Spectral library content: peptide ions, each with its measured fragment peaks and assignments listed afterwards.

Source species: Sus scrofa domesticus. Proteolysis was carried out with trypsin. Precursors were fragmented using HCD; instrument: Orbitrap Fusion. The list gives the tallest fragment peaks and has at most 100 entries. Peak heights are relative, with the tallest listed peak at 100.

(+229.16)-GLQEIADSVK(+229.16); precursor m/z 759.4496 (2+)
110.071[6],
120.081[3],
136.076[4],
173.149[6],
173.489[13],
173.499[6],
175.119[6],
175.156[3],
176.159[5],
183.149[9],
186.153[5],
188.159[7],
211.144[3],
229.167[3],
230.170[100] tag ion,
244.092[4],
248.181[13],
259.197[4] a1,
286.122[3],
287.192[21] b1,
313.243[3],
315.259[4],
325.187[5],
327.130[3],
329.239[3],
343.255[6],
345.197[14],
372.281[16] a2,
375.271[3],
376.276[68] y1,
400.276[22] b2,
430.287[3],
432.700[4],
444.265[4],
454.230[3],
458.281[14],
475.344[10] y2,
500.340[7] a3,
505.319[7],
528.335[25] b3,
537.267[3],
539.339[8],
544.366[6] y3-H2O,
557.350[3],
562.376[57] y3,
601.386[5],
607.328[5],
608.333[6],
618.403[3],
629.382[14] a4,
652.423[10],
657.377[48] b4,
677.402[15] y4,
685.407[6],
688.419[5],
705.436[3],
706.397[3],
735.350[4],
742.465[9] a5,
748.440[24] y5,
750.444[10] precursor-H2O²⁺,
750.942[12] precursor-NH3²⁺,
767.449[10],
770.461[23] b5,
784.440[3],
792.464[3],
832.483[3],
835.488[3],
841.499[11] b6,
861.523[14] y6,
864.393[18],
866.518[12],
919.506[3],
955.525[3],
956.524[47] b7,
965.587[5],
966.527[4],
972.554[3] y7-H2O,
990.566[11] y7,
995.431[3],
1025.541[4] b8-H2O,
1043.556[14] b8,
1057.571[3],
1058.571[4],
1066.633[4],
1101.600[4] y8-NH3,
1114.629[4] a9,
1118.623[7] y8,
1124.611[6] b9-H2O,
1142.624[6] b9,
1160.637[4],
1177.642[3],
1231.713[4] y9,
1288.726[8],
1342.746[3],
1343.747[4],
1345.748[3],
1359.764[9],
1360.766[23],
1361.767[30]
Posterior probability: 0.99

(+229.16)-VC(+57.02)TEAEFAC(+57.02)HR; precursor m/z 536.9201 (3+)
101.071[3],
102.055[17] immonium E,
110.071[44] immonium H,
120.081[35] immonium F,
133.043[3] immonium C(cam),
136.075[7],
153.066[4],
155.082[3],
158.092[8] y1-NH3,
158.136[3],
167.055[10],
173.092[4],
173.149[5],
173.487[16],
173.497[33],
175.119[35] y1,
176.159[4],
186.153[5],
188.159[7],
201.087[5],
230.170[59] tag ion,
239.095[3],
241.152[8],
246.156[9],
247.177[3],
248.181[100],
270.108[3],
272.191[4],
295.151[6] y2-NH3,
299.062[44],
301.243[4] a1,
305.674[6],
312.177[6] y2,
313.185[3],
318.668[6],
329.239[17] b1,
331.215[3],
336.859[3],
339.232[3],
344.976[5],
346.264[4],
359.030[7],
365.239[5],
367.229[12],
376.276[16],
379.874[3],
388.484[4],
392.224[5],
398.261[6],
400.278[3],
401.178[4] y6-H2O²⁺,
413.734[3],
415.036[11],
420.713[4],
430.285[4],
434.254[4],
443.982[5],
447.313[7],
451.279[4],
452.768[3],
455.181[5] y3-NH3,
455.321[3],
461.277[3] a2,
467.133[4],
468.960[4],
472.210[15] y3,
473.327[4],
475.272[3],
479.784[6],
489.270[15] b2,
500.800[6],
502.078[3],
514.809[5],
515.658[3],
515.981[5],
525.505[6],
530.348[4],
543.246[24] y4,
544.313[5],
550.827[4],
558.314[4],
562.322[5] a3,
572.307[8] b3-H2O,
572.930[4],
587.321[4],
590.317[19] b3,
597.298[6],
609.346[4],
684.386[5],
690.315[24] y5,
691.364[5] a4,
719.360[34] b4,
762.405[4] a5,
790.398[16] b5,
801.344[3] y6-H2O,
819.357[10] y6,
890.393[11] y7,
901.548[4],
919.441[13] b6,
924.492[3]
Posterior probability: 0.99

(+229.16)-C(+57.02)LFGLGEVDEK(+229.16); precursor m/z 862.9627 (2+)
110.071[10],
120.081[17] immonium F,
133.043[3] immonium C(cam),
136.076[11],
149.540[3],
149.546[4],
149.552[7],
149.559[14],
149.566[6],
149.572[5],
149.579[3],
167.081[3],
173.149[7],
173.497[4],
173.503[3],
175.119[10],
175.156[4],
176.159[6],
185.092[3],
186.153[5],
188.160[7],
201.123[3],
230.156[3],
230.170[100] tag ion,
248.181[22],
284.124[4],
301.208[4],
313.243[3],
315.259[4],
331.217[3],
343.254[7],
361.211[9],
362.206[12] a1,
365.238[3],
376.276[47] y1,
390.201[32] b1,
433.297[4],
447.313[13],
460.278[7],
473.328[13],
474.296[3],
475.291[9] a2,
489.360[8],
503.285[19] b2,
504.333[4],
505.319[31] y2,
533.760[3],
559.346[3],
575.370[3],
587.377[4],
588.429[3],
602.367[6],
607.344[16],
620.346[9] y3,
622.357[5] a3,
650.354[13] b3,
676.420[3],
688.390[6],
701.439[3],
704.360[11],
707.375[15] b4,
717.389[6],
717.469[3],
719.411[9] y4,
720.424[9],
747.452[5],
749.348[5],
755.923[3],
758.425[3],
767.397[3],
775.421[4],
792.464[7] a5,
806.367[10],
820.456[9] b5,
836.451[7],
840.368[4],
846.453[5],
849.462[5],
851.426[8],
853.971[6] precursor-H2O²⁺,
877.471[4] b6,
905.468[11] y6,
962.443[4],
977.527[12],
979.488[6],
1006.522[9] b7,
1018.558[4] y7,
1048.511[5],
1066.516[7],
1075.581[12] y8,
1091.494[7],
1105.586[3] b8,
1138.564[7],
1218.003[3],
1218.159[3],
1220.619[10] b9,
1222.647[8] y9,
1237.630[3],
1567.797[8],
1590.906[4]
Posterior probability: 0.90

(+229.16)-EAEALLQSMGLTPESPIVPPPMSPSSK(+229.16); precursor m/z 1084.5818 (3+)
101.071[4] immonium Q,
110.071[6],
120.081[18],
136.075[5],
138.055[26],
141.102[4],
155.070[8],
159.091[4],
168.065[9],
173.128[4],
173.149[4],
173.491[100],
173.500[9],
175.118[11],
175.156[4],
183.149[9],
185.092[4],
186.075[7],
197.129[5],
199.107[5],
201.087[4],
204.086[19],
211.144[9],
212.103[4],
213.087[4],
226.118[7],
227.102[11],
229.118[7],
229.167[6],
230.170[67] tag ion,
248.181[31],
258.110[4],
274.091[6],
283.139[4],
300.156[5],
301.243[5],
310.138[4],
314.135[9] int PES,
315.260[10],
329.238[7],
343.254[17],
359.211[5] b1,
366.139[5],
376.275[52] y1,
414.299[4],
430.286[11],
431.191[7],
433.295[4],
447.313[7],
466.809[6],
473.327[9],
504.771[4],
505.317[5],
524.271[6] int PESPI,
530.289[15] y8²⁺,
536.295[4],
558.345[5],
578.815[13] y9²⁺,
616.365[14],
618.403[6],
620.396[11],
630.330[12] b4,
646.398[4],
647.391[11] y4,
673.370[8],
687.401[20],
689.938[4],
695.228[4],
718.389[4],
723.417[10],
724.389[6],
731.420[4],
733.429[4],
734.427[7] y5,
743.413[25] b5,
757.437[4],
767.445[4],
812.700[4],
818.268[4],
856.497[13] b6,
870.427[4],
882.954[7],
919.477[5],
924.481[4],
927.452[5],
932.492[6],
941.551[10],
962.515[15] y7,
966.526[4],
970.575[7],
984.560[6] b7,
1057.592[5],
1059.568[13] y8,
1063.592[11],
1087.088[5],
1121.596[4],
1156.619[27] y9,
1259.645[7] b10,
1385.785[4],
1482.823[8]
Posterior probability: 0.99

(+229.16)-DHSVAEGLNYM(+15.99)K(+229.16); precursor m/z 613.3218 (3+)
102.055[7] immonium E,
110.071[43] immonium H,
120.081[6],
136.076[22] immonium Y,
143.118[7],
157.133[4],
158.092[6],
158.136[5],
159.076[4],
167.093[5],
173.149[5],
173.492[34],
175.119[22],
188.160[7],
201.087[4] int AE,
209.140[4],
227.634[7],
230.081[4],
230.170[95] tag ion,
237.134[5],
241.631[15] b2²⁺,
248.180[100],
250.118[9],
258.108[21] int AEG,
271.150[8],
273.212[4],
276.142[32] b3-H2O²⁺,
285.147[49] b3²⁺,
301.244[6],
311.678[9],
313.243[5],
320.684[25],
325.677[24] b4-H2O²⁺,
334.681[28] b4²⁺,
345.197[14] b1,
359.212[4],
360.199[4],
361.194[5] b5-H2O²⁺,
365.239[5],
367.228[5],
370.200[22] b5²⁺,
376.275[65] y1,
381.220[5],
386.259[5],
416.235[5],
433.296[8],
434.721[14] b6²⁺,
454.260[5] a2,
457.298[4],
458.630[4],
459.312[41] y2-CH4SO,
463.232[33] b7²⁺,
463.307[5],
473.327[7],
482.255[22] b2,
487.306[10],
523.310[24] y2,
534.244[7],
541.293[5] a3,
545.812[5],
551.276[14] b3-H2O,
557.300[6],
557.347[4],
569.287[50] b3,
581.331[26],
586.841[6],
593.336[6],
596.348[5],
597.843[9],
601.337[5],
622.374[27] y3-CH4SO,
625.338[5],
632.357[4],
640.360[12] a4,
649.268[5],
650.344[15] b4-H2O,
658.375[5],
668.355[37] b4,
686.374[14] y3,
716.365[11],
719.391[13],
720.306[4],
720.404[5],
730.412[4],
736.416[25] y4-CH4SO,
738.411[4],
739.393[21] b5,
747.383[6] y11²⁺,
755.939[8],
757.477[5],
783.388[4] y4-NH3,
787.403[6],
800.417[10] y4,
811.385[5],
821.355[4],
868.432[13] b6,
889.486[4],
906.521[4] y6-CH4SO,
925.454[29] b7,
1035.557[4]
Posterior probability: 0.99